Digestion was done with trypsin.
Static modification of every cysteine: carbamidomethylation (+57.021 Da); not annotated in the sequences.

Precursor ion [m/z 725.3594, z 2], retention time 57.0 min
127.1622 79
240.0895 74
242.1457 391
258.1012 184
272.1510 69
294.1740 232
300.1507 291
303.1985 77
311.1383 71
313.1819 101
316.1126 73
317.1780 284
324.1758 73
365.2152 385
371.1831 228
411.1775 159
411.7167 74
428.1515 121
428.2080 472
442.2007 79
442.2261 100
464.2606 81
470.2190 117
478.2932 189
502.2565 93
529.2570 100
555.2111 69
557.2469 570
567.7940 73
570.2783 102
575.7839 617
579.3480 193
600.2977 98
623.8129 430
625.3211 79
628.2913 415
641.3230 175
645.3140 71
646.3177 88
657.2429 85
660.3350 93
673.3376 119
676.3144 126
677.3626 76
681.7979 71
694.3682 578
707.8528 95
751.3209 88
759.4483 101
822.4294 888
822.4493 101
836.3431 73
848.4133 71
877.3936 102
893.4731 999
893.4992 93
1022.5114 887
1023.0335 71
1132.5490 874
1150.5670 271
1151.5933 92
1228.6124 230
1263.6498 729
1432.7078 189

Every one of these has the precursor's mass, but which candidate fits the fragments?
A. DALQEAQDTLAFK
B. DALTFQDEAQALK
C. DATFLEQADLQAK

Choice A (DALQEAQDTLAFK). Per candidate, the matched b and y ions number 15 for A, 4 for B and 1 for C.

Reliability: 99%
Peak annotations: 242.15 internal-LQ | 294.17 y2 | 300.15 b3 | 313.18 internal-ALQ | 365.22 y3 | 411.18 b4-NH3 | 411.72 y7^2+ | 428.21 b4 | 442.23 internal-ALQE | 478.29 y4 | 529.26 a5 | 557.25 b5 | 575.78 y10^2+ | 579.35 y5 | 600.30 a6 | 623.81 y11-NH3^2+ | 628.29 b6 | 677.36 y6-NH3 | 694.37 y6 | 822.43 y7 | 893.47 y8 | 1022.51 y9 | 1132.55 y10-H2O | 1150.57 y10 | 1263.65 y11